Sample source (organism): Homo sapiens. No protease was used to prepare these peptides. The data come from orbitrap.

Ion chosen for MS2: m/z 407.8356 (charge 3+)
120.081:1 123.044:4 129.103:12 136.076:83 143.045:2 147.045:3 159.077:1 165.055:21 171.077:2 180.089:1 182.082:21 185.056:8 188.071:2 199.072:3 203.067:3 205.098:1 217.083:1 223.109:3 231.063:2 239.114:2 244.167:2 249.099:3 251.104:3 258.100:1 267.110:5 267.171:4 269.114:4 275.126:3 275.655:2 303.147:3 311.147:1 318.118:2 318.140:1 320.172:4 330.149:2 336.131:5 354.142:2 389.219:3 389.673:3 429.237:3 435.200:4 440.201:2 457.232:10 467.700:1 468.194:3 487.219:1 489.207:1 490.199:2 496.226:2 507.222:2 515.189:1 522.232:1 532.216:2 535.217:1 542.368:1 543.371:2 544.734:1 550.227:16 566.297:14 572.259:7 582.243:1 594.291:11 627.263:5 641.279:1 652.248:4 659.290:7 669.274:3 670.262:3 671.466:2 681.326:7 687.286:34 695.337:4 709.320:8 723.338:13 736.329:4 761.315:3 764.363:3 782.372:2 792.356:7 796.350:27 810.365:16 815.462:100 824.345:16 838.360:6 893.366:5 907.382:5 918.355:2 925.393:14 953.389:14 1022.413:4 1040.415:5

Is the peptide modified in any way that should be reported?
No, nothing to report.

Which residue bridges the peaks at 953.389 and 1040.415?
Observed difference: 87.026. Matching residue: serine (S). Residue mass: 87.032.

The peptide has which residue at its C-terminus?
Tyrosine, written Y.

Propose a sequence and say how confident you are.
DDYRHHESY
Confidence in the match: 99%

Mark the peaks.
182.08: y(1), 269.11: y(2), 535.22: y(4), 496.23: y(7)^2, 231.06: b(2), 550.23: b(4), 687.29: b(5), 824.35: b(6), 953.39: b(7), 1040.42: b(8), 251.10: y(2)-H2O, 810.37: y(6)-H2O, 487.22: y(7)-H2O^2, 544.73: y(8)-H2O^2, 532.22: b(4)-H2O, 669.27: b(5)-H2O, 670.26: b(5)-NH3, 468.19: b(7)-H2O^2, 1022.41: b(8)-H2O, 203.07: a(2), 522.23: a(4), 659.29: a(5), 796.35: a(6), 925.39: a(7), 336.13: HES-H2O internal, 354.14: HES internal, 435.20: DYR internal, 457.23: YRH internal, 572.26: DYRH internal, 594.29: YRHH internal, 136.08: imm(Y)

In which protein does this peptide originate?
Coiled-coil domain-containing protein 80 (CCDC80, Q76M96), residues 936 to 944.

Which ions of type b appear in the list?
b2, b4, b5, b6, b7 and b8.

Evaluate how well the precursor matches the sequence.
The theoretical value, m/z 407.8355, yields a relative error of +0.3 ppm.